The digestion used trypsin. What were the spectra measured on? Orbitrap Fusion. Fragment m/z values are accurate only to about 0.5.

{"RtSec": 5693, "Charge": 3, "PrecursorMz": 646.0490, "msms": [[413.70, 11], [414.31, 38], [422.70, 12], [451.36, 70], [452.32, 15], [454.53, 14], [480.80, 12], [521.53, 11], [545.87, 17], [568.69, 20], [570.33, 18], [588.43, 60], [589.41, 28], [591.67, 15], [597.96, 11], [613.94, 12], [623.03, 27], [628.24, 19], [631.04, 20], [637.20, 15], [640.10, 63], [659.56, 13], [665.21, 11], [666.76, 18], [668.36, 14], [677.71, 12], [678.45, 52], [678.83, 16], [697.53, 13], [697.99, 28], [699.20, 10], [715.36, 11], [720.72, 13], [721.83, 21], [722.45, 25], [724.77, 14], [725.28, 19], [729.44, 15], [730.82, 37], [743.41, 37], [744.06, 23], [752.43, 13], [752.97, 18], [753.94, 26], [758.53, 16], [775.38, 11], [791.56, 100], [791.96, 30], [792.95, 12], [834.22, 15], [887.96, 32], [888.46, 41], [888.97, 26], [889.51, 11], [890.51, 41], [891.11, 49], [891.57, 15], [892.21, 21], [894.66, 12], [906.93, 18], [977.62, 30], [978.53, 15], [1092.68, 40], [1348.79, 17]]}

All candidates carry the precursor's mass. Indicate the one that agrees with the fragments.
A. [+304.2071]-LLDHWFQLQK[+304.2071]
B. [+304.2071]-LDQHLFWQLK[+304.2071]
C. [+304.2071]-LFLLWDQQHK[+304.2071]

Candidate C: [+304.2071]-LFLLWDQQHK[+304.2071]. The number of matched b and y ions is 3 for A, 4 for B and 9 for C.

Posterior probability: 99%
Annotated peaks: y1 at 451.36; y1 iso1 at 452.32; y2 at 588.43; y2 iso1 at 589.41; precursor-H2O 3+ at 640.10; b3 at 678.45; b9 2+ at 743.41; b4 at 791.56; b5 at 977.62; b5 iso1 at 978.53; b6 at 1092.68; b8 at 1348.79